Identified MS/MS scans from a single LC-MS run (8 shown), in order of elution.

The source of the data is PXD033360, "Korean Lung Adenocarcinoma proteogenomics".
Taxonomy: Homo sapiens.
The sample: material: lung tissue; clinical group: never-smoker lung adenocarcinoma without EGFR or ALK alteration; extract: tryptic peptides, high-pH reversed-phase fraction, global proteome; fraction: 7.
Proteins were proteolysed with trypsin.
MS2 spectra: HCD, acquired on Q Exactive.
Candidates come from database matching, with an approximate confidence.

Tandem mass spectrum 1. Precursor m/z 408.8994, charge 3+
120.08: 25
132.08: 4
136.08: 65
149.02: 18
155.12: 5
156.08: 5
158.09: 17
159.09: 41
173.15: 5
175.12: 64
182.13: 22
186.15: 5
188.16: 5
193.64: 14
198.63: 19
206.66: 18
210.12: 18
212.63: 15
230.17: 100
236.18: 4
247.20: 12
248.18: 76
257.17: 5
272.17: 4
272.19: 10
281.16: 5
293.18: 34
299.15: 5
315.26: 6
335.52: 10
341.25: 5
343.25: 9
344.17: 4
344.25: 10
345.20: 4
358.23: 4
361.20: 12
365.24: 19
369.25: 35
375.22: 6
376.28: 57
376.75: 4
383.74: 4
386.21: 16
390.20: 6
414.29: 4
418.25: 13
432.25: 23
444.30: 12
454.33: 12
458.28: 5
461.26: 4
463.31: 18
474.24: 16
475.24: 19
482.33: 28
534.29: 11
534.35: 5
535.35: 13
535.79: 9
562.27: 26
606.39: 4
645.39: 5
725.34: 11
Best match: (+229.16)-RLYSNWR via the M+1 peak
Est. probability: 99%
PTMs: a TMT 6/10/11-plex tag on the N-terminus
Calculated monoisotopic mass: 1222.6774 Da
Bonds covered: 6 of 6
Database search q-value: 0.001
Protein's organism: Homo sapiens
Peaks accounted for:
120.08: 25 [?]
132.08: 4 [?]
136.08: 65 [imm Y]
149.02: 18 [?]
155.12: 5 [?]
156.08: 5 [?]
158.09: 17 [y1-17]
159.09: 41 [imm W]
173.15: 5 [?]
175.12: 64 [y1]
182.13: 22 [?]
186.15: 5 [?]
188.16: 5 [?]
193.64: 14 [b1^2]
198.63: 19 [?]
206.66: 18 [?]
210.12: 18 [?]
212.63: 15 [?]
230.17: 100 [intact tag]
236.18: 4 [?]
247.20: 12 [?]
248.18: 76 [?]
257.17: 5 [?]
272.17: 4 [?]
272.19: 10 [?]
281.16: 5 [?]
293.18: 34 [?]
299.15: 5 [?]
315.26: 6 [?]
335.52: 10 [?]
341.25: 5 [?]
343.25: 9 [?]
344.17: 4 [y2-17]
344.25: 10 [?]
345.20: 4 [?]
358.23: 4 [?]
361.20: 12 [y2]
365.24: 19 [?]
369.25: 35 [?]
375.22: 6 [?]
376.28: 57 [?]
376.75: 4 [?]
383.74: 4 [?]
386.21: 16 [?]
390.20: 6 [?]
414.29: 4 [?]
418.25: 13 [?]
432.25: 23 [b5^2]
444.30: 12 [?]
454.33: 12 [?]
458.28: 5 [?]
461.26: 4 [?]
463.31: 18 [?]
474.24: 16 [?]
475.24: 19 [y3]
482.33: 28 [b2-17]
534.29: 11 [?]
534.35: 5 [?]
535.35: 13 [?]
535.79: 9 [?]
562.27: 26 [y4]
606.39: 4 [?]
645.39: 5 [b3-17]
725.34: 11 [y5]

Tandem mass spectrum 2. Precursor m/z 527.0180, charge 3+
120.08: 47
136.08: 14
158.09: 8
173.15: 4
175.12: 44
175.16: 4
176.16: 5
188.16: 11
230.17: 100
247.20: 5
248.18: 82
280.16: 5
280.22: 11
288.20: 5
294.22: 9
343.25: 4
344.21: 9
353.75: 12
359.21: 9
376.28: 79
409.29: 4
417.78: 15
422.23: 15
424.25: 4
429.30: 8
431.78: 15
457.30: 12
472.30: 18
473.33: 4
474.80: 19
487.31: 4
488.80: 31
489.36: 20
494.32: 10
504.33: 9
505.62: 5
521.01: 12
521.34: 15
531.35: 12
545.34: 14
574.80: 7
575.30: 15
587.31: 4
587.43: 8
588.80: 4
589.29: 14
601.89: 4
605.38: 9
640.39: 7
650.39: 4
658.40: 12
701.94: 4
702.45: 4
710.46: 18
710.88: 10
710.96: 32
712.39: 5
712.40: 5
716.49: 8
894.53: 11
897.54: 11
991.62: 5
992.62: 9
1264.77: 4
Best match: (+229.16)-K(+229.16)FQNLIK(+229.16) via the M+1 peak
Est. probability: 95%
PTMs: a TMT 6/10/11-plex tag on the N-terminus, a TMT 6/10/11-plex tag on K1 and a TMT 6/10/11-plex tag on K7
Calculated monoisotopic mass: 1577.0273 Da
Bonds covered: 5 of 6
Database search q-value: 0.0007
Protein's organism: Homo sapiens
Peaks accounted for:
120.08: 47 [imm F]
136.08: 14 [?]
158.09: 8 [?]
173.15: 4 [?]
175.12: 44 [?]
175.16: 4 [?]
176.16: 5 [?]
188.16: 11 [?]
230.17: 100 [intact tag]
247.20: 5 [?]
248.18: 82 [?]
280.16: 5 [?]
280.22: 11 [?]
288.20: 5 [?]
294.22: 9 [b1^2]
343.25: 4 [?]
344.21: 9 [?]
353.75: 12 [?]
359.21: 9 [?]
376.28: 79 [y1]
409.29: 4 [?]
417.78: 15 [?]
422.23: 15 [?]
424.25: 4 [?]
429.30: 8 [?]
431.78: 15 [b3^2]
457.30: 12 [?]
472.30: 18 [?]
473.33: 4 [?]
474.80: 19 [?]
487.31: 4 [?]
488.80: 31 [b4^2]
489.36: 20 [y2]
494.32: 10 [?]
504.33: 9 [?]
505.62: 5 [?]
521.01: 12 [parent-17^3]
521.34: 15 [parent-17^3 isotope]
531.35: 12 [?]
545.34: 14 [b5^2]
574.80: 7 [?]
575.30: 15 [?]
587.31: 4 [?]
587.43: 8 [b1]
588.80: 4 [?]
589.29: 14 [?]
601.89: 4 [b6^2]
605.38: 9 [?]
640.39: 7 [?]
650.39: 4 [?]
658.40: 12 [?]
701.94: 4 [?]
702.45: 4 [?]
710.46: 18 [?]
710.88: 10 [?]
710.96: 32 [?]
712.39: 5 [?]
712.40: 5 [?]
716.49: 8 [y4]
894.53: 11 [?]
897.54: 11 [?]
991.62: 5 [y6]
992.62: 9 [y6 isotope]
1264.77: 4 [?]

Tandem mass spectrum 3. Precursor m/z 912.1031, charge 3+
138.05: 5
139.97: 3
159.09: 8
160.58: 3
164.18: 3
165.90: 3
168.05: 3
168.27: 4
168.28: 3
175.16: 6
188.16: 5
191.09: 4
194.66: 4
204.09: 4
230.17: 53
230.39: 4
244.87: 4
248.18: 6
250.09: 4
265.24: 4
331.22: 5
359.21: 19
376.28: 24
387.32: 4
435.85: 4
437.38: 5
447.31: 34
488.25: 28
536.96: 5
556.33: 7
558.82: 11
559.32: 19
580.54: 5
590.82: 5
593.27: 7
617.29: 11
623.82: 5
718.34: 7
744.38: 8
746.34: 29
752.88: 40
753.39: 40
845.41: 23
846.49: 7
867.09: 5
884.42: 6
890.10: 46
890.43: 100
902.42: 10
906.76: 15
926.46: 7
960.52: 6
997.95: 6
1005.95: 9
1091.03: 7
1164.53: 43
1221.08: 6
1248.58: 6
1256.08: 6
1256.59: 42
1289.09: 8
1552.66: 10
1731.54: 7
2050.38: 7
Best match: (+229.16)-EEEEVGFDWSDRNTNM(+15.99)TAK(+229.16) via the M+2 peak
Est. probability: 98%
PTMs: a TMT 6/10/11-plex tag on the N-terminus, oxidation on M16 and a TMT 6/10/11-plex tag on K19
Calculated monoisotopic mass: 2731.2801 Da
Bonds covered: 10 of 18
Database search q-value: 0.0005
Protein's organism: Homo sapiens
Peaks accounted for:
138.05: 5 [?]
139.97: 3 [?]
159.09: 8 [imm W]
160.58: 3 [?]
164.18: 3 [?]
165.90: 3 [?]
168.05: 3 [?]
168.27: 4 [?]
168.28: 3 [?]
175.16: 6 [?]
188.16: 5 [?]
191.09: 4 [?]
194.66: 4 [?]
204.09: 4 [?]
230.17: 53 [intact tag]
230.39: 4 [?]
244.87: 4 [?]
248.18: 6 [?]
250.09: 4 [?]
265.24: 4 [?]
331.22: 5 [a1]
359.21: 19 [b1]
376.28: 24 [y1]
387.32: 4 [?]
435.85: 4 [?]
437.38: 5 [?]
447.31: 34 [y2]
488.25: 28 [b2]
536.96: 5 [?]
556.33: 7 [?]
558.82: 11 [y8-64^2]
559.32: 19 [y8-64^2 isotope]
580.54: 5 [?]
590.82: 5 [y8^2]
593.27: 7 [?]
617.29: 11 [b3]
623.82: 5 [?]
718.34: 7 [a4]
744.38: 8 [?]
746.34: 29 [b4]
752.88: 40 [?]
753.39: 40 [?]
845.41: 23 [b5]
846.49: 7 [y6-64]
867.09: 5 [?]
884.42: 6 [b6-18]
890.10: 46 [parent-64^3]
890.43: 100 [parent-64^3 isotope]
902.42: 10 [b6]
906.76: 15 [?]
926.46: 7 [?]
960.52: 6 [?]
997.95: 6 [?]
1005.95: 9 [?]
1091.03: 7 [?]
1164.53: 43 [b8]
1221.08: 6 [?]
1248.58: 6 [?]
1256.08: 6 [?]
1256.59: 42 [?]
1289.09: 8 [?]
1552.66: 10 [b11]
1731.54: 7 [?]
2050.38: 7 [?]

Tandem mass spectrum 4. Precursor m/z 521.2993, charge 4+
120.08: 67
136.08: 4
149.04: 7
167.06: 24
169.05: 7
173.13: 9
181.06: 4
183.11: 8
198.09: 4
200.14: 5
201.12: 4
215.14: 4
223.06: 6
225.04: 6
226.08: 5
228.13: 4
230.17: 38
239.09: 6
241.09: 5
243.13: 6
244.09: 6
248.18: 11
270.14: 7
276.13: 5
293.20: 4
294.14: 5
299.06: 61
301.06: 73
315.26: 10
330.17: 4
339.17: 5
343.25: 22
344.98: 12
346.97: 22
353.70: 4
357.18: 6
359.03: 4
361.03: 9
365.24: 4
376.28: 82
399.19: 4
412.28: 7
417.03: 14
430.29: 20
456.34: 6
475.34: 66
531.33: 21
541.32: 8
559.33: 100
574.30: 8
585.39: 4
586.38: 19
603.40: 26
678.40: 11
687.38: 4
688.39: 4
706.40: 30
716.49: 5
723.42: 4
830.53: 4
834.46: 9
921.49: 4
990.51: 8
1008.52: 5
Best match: (+229.16)-ISEFQSSIENLQVK(+229.16) via the M+2 peak
Est. probability: 99%
PTMs: a TMT 6/10/11-plex tag on the N-terminus and a TMT 6/10/11-plex tag on K14
Calculated monoisotopic mass: 2079.1618 Da
Bonds covered: 12 of 13
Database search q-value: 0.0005
Protein's organism: Homo sapiens
Peaks accounted for:
120.08: 67 [imm F]
136.08: 4 [?]
149.04: 7 [?]
167.06: 24 [?]
169.05: 7 [?]
173.13: 9 [int. SI-28]
181.06: 4 [?]
183.11: 8 [int. SI-18]
198.09: 4 [?]
200.14: 5 [int. NL-28]
201.12: 4 [int. SI]
215.14: 4 [int. IE-28]
223.06: 6 [?]
225.04: 6 [?]
226.08: 5 [int. EN-18]
228.13: 4 [int. NL]
230.17: 38 [intact tag]
239.09: 6 [?]
241.09: 5 [?]
243.13: 6 [int. IE]
244.09: 6 [int. EN]
248.18: 11 [?]
270.14: 7 [?]
276.13: 5 [int. FQ]
293.20: 4 [?]
294.14: 5 [?]
299.06: 61 [?]
301.06: 73 [?]
315.26: 10 [a1]
330.17: 4 [int. SIE]
339.17: 5 [int. IEN-18]
343.25: 22 [b1]
344.98: 12 [?]
346.97: 22 [?]
353.70: 4 [?]
357.18: 6 [int. IEN]
359.03: 4 [?]
361.03: 9 [?]
365.24: 4 [?]
376.28: 82 [y1]
399.19: 4 [?]
412.28: 7 [b2-18]
417.03: 14 [?]
430.29: 20 [b2]
456.34: 6 [?]
475.34: 66 [y2]
531.33: 21 [a3]
541.32: 8 [b3-18]
559.33: 100 [b3]
574.30: 8 [?]
585.39: 4 [y3-18]
586.38: 19 [y3-17]
603.40: 26 [y3]
678.40: 11 [a4]
687.38: 4 [?]
688.39: 4 [b4-18]
706.40: 30 [b4]
716.49: 5 [y4]
723.42: 4 [?]
830.53: 4 [y5]
834.46: 9 [b5]
921.49: 4 [b6]
990.51: 8 [b7-18]
1008.52: 5 [b7]

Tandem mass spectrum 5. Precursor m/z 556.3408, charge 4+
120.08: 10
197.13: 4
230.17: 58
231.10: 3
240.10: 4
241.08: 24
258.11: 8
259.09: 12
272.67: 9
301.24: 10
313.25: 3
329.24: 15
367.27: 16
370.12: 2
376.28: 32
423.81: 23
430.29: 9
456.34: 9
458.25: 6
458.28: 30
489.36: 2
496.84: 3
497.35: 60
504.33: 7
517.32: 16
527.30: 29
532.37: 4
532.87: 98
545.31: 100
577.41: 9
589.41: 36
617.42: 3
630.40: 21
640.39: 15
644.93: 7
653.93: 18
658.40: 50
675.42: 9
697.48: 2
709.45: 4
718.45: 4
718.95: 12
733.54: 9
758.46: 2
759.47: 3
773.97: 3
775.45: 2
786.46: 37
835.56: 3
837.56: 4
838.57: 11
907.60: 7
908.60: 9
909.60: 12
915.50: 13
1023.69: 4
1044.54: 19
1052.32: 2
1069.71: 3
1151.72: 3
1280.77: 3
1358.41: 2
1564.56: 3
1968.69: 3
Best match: (+229.16)-VESLQEEIAFLK(+229.16)K(+229.16) via the M+1 peak
Est. probability: 99%
PTMs: a TMT 6/10/11-plex tag on the N-terminus, a TMT 6/10/11-plex tag on K12 and a TMT 6/10/11-plex tag on K13
Calculated monoisotopic mass: 2220.3338 Da
Bonds covered: 12 of 12
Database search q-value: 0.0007
Protein's organism: Homo sapiens
Peaks accounted for:
120.08: 10 [imm F]
197.13: 4 [?]
230.17: 58 [intact tag]
231.10: 3 [int. EE-28]
240.10: 4 [int. QE-18]
241.08: 24 [int. EE-18]
258.11: 8 [int. QE]
259.09: 12 [int. EE]
272.67: 9 [?]
301.24: 10 [a1]
313.25: 3 [?]
329.24: 15 [b1]
367.27: 16 [y2^2]
370.12: 2 [?]
376.28: 32 [y1]
423.81: 23 [y3^2]
430.29: 9 [a2]
456.34: 9 [?]
458.25: 6 [?]
458.28: 30 [b2]
489.36: 2 [?]
496.84: 3 [?]
497.35: 60 [y4^2]
504.33: 7 [?]
517.32: 16 [a3]
527.30: 29 [b3-18]
532.37: 4 [?]
532.87: 98 [y5^2]
545.31: 100 [b3]
577.41: 9 [?]
589.41: 36 [y6^2]
617.42: 3 [?]
630.40: 21 [a4]
640.39: 15 [b4-18]
644.93: 7 [y7-18^2]
653.93: 18 [y7^2]
658.40: 50 [b4]
675.42: 9 [?]
697.48: 2 [?]
709.45: 4 [y8-18^2]
718.45: 4 [y8^2]
718.95: 12 [y8^2 isotope]
733.54: 9 [y2]
758.46: 2 [a5]
759.47: 3 [a5 isotope]
773.97: 3 [y9-17^2]
775.45: 2 [?]
786.46: 37 [b5]
835.56: 3 [?]
837.56: 4 [?]
838.57: 11 [?]
907.60: 7 [?]
908.60: 9 [?]
909.60: 12 [?]
915.50: 13 [b6]
1023.69: 4 [?]
1044.54: 19 [b7]
1052.32: 2 [?]
1069.71: 3 [?]
1151.72: 3 [?]
1280.77: 3 [?]
1358.41: 2 [?]
1564.56: 3 [?]
1968.69: 3 [?]

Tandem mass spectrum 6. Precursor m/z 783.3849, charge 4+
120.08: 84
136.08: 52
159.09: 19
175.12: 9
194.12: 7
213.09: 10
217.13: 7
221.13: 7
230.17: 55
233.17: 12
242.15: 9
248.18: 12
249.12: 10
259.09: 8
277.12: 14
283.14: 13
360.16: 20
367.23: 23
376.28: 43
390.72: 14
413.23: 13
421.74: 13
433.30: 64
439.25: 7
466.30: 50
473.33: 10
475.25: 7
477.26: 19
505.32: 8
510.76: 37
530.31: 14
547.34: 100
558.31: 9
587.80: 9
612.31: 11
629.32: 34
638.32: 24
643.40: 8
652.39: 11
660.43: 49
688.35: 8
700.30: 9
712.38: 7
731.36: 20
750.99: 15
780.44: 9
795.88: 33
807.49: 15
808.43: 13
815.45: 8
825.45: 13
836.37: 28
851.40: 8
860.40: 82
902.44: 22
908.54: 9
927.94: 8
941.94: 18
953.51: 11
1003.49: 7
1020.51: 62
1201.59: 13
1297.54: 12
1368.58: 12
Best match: (+229.16)-MNHM(+15.99)LPDPGTWEEYFETFINGK(+229.16)
Est. probability: 90%
PTMs: a TMT 6/10/11-plex tag on the N-terminus, oxidation on M4 and a TMT 6/10/11-plex tag on K22
Calculated monoisotopic mass: 3129.4982 Da
Bonds covered: 8 of 21
Peaks accounted for:
120.08: 84 [imm F]
136.08: 52 [imm Y]
159.09: 19 [imm W]
175.12: 9 [?]
194.12: 7 [?]
213.09: 10 [?]
217.13: 7 [?]
221.13: 7 [?]
230.17: 55 [intact tag]
233.17: 12 [?]
242.15: 9 [?]
248.18: 12 [?]
249.12: 10 [?]
259.09: 8 [?]
277.12: 14 [?]
283.14: 13 [?]
360.16: 20 [?]
367.23: 23 [?]
376.28: 43 [y1]
390.72: 14 [?]
413.23: 13 [?]
421.74: 13 [?]
433.30: 64 [y2]
439.25: 7 [?]
466.30: 50 [?]
473.33: 10 [?]
475.25: 7 [b2]
477.26: 19 [?]
505.32: 8 [?]
510.76: 37 [?]
530.31: 14 [y3-17]
547.34: 100 [y3]
558.31: 9 [?]
587.80: 9 [?]
612.31: 11 [b3]
629.32: 34 [?]
638.32: 24 [?]
643.40: 8 [y4-17]
652.39: 11 [?]
660.43: 49 [y4]
688.35: 8 [?]
700.30: 9 [int. PGTWEE]
712.38: 7 [?]
731.36: 20 [?]
750.99: 15 [?]
780.44: 9 [?]
795.88: 33 [?]
807.49: 15 [y5]
808.43: 13 [b5-64]
815.45: 8 [?]
825.45: 13 [?]
836.37: 28 [?]
851.40: 8 [?]
860.40: 82 [?]
902.44: 22 [?]
908.54: 9 [y6]
927.94: 8 [?]
941.94: 18 [?]
953.51: 11 [?]
1003.49: 7 [?]
1020.51: 62 [b7-64]
1201.59: 13 [?]
1297.54: 12 [?]
1368.58: 12 [?]

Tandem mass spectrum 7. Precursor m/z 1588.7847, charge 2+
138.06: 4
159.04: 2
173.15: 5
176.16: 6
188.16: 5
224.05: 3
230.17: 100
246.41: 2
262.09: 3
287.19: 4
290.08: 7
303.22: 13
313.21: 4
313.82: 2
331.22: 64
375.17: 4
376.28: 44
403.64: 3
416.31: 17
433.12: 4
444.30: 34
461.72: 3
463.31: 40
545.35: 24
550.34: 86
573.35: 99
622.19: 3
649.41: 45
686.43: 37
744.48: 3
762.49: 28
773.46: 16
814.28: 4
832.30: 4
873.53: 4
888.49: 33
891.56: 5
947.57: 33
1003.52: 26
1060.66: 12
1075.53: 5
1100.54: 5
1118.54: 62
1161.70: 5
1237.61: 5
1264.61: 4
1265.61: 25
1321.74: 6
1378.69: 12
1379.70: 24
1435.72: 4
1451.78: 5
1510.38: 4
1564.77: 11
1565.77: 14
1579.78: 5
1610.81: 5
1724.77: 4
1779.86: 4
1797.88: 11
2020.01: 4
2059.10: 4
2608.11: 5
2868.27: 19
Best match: (+229.16)-TIELSDDDFLGEC(+57.02)EC(+57.02)TLGQIVSSK(+229.16) via the M+2 peak
Est. probability: 99%
PTMs: a TMT 6/10/11-plex tag on the N-terminus, carbamidomethylation on C13, carbamidomethylation on C15 and a TMT 6/10/11-plex tag on K24
Calculated monoisotopic mass: 3173.5514 Da
Bonds covered: 21 of 23
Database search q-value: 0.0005
Protein's organism: Homo sapiens
Peaks accounted for:
138.06: 4 [?]
159.04: 2 [?]
173.15: 5 [?]
176.16: 6 [?]
188.16: 5 [?]
224.05: 3 [?]
230.17: 100 [intact tag]
246.41: 2 [?]
262.09: 3 [int. C(+57.02)T]
287.19: 4 [?]
290.08: 7 [int. EC(+57.02)]
303.22: 13 [a1]
313.21: 4 [?]
313.82: 2 [?]
331.22: 64 [b1]
375.17: 4 [int. C(+57.02)TL]
376.28: 44 [y1]
403.64: 3 [?]
416.31: 17 [a2]
433.12: 4 [int. SDDD]
444.30: 34 [b2]
461.72: 3 [?]
463.31: 40 [y2]
545.35: 24 [a3]
550.34: 86 [y3]
573.35: 99 [b3]
622.19: 3 [?]
649.41: 45 [y4]
686.43: 37 [b4]
744.48: 3 [y5-18]
762.49: 28 [y5]
773.46: 16 [b5]
814.28: 4 [?]
832.30: 4 [?]
873.53: 4 [y6-17]
888.49: 33 [b6]
891.56: 5 [?]
947.57: 33 [y7]
1003.52: 26 [b7]
1060.66: 12 [y8]
1075.53: 5 [?]
1100.54: 5 [b8-18]
1118.54: 62 [b8]
1161.70: 5 [y9]
1237.61: 5 [a9]
1264.61: 4 [?]
1265.61: 25 [b9]
1321.74: 6 [y10]
1378.69: 12 [b10]
1379.70: 24 [b10 isotope]
1435.72: 4 [b11]
1451.78: 5 [?]
1510.38: 4 [?]
1564.77: 11 [b12]
1565.77: 14 [b12 isotope]
1579.78: 5 [?]
1610.81: 5 [y12]
1724.77: 4 [?]
1779.86: 4 [y14-17]
1797.88: 11 [?]
2020.01: 4 [?]
2059.10: 4 [?]
2608.11: 5 [?]
2868.27: 19 [?]

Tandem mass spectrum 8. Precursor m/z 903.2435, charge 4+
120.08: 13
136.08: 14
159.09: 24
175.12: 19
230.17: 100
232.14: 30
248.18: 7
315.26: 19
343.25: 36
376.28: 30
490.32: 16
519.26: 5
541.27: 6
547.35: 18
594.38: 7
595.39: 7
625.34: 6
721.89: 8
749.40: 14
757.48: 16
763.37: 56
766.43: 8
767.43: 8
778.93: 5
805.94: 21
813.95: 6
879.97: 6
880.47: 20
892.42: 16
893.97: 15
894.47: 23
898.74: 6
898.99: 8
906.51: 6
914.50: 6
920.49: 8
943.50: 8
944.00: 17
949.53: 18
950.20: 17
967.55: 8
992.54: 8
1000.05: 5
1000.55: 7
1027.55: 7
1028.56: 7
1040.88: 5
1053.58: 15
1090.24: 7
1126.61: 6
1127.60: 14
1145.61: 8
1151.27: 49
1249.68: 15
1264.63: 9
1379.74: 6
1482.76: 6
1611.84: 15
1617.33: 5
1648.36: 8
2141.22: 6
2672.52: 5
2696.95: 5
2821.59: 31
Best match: (+229.16)-IFGPIWNRDNIAC(+57.02)VILTFK(+229.16)EPFGTEGR via the M+1 peak
Est. probability: 99%
PTMs: a TMT 6/10/11-plex tag on the N-terminus, carbamidomethylation on C13 and a TMT 6/10/11-plex tag on K19
Calculated monoisotopic mass: 3607.9379 Da
Bonds covered: 17 of 26
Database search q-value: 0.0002
Protein's organism: Homo sapiens
Peaks accounted for:
120.08: 13 [imm F]
136.08: 14 [?]
159.09: 24 [imm W]
175.12: 19 [y1]
230.17: 100 [intact tag]
232.14: 30 [y2]
248.18: 7 [?]
315.26: 19 [a1]
343.25: 36 [b1]
376.28: 30 [?]
490.32: 16 [b2]
519.26: 5 [y5]
541.27: 6 [?]
547.35: 18 [b3]
594.38: 7 [?]
595.39: 7 [?]
625.34: 6 [y9^2]
721.89: 8 [b10^2]
749.40: 14 [y11^2]
757.48: 16 [b5]
763.37: 56 [y7]
766.43: 8 [?]
767.43: 8 [?]
778.93: 5 [?]
805.94: 21 [y12^2]
813.95: 6 [b12^2]
879.97: 6 [?]
880.47: 20 [?]
892.42: 16 [y8]
893.97: 15 [b13^2]
894.47: 23 [b13^2 isotope]
898.74: 6 [parent-17^4]
898.99: 8 [?]
906.51: 6 [b19^3]
914.50: 6 [?]
920.49: 8 [?]
943.50: 8 [b14^2]
944.00: 17 [b14^2 isotope]
949.53: 18 [b20^3]
950.20: 17 [?]
967.55: 8 [?]
992.54: 8 [?]
1000.05: 5 [b15^2]
1000.55: 7 [b15^2 isotope]
1027.55: 7 [y16^2]
1028.56: 7 [?]
1040.88: 5 [?]
1053.58: 15 [?]
1090.24: 7 [?]
1126.61: 6 [b25^3]
1127.60: 14 [?]
1145.61: 8 [?]
1151.27: 49 [?]
1249.68: 15 [y9]
1264.63: 9 [?]
1379.74: 6 [?]
1482.76: 6 [?]
1611.84: 15 [?]
1617.33: 5 [?]
1648.36: 8 [?]
2141.22: 6 [?]
2672.52: 5 [?]
2696.95: 5 [?]
2821.59: 31 [?]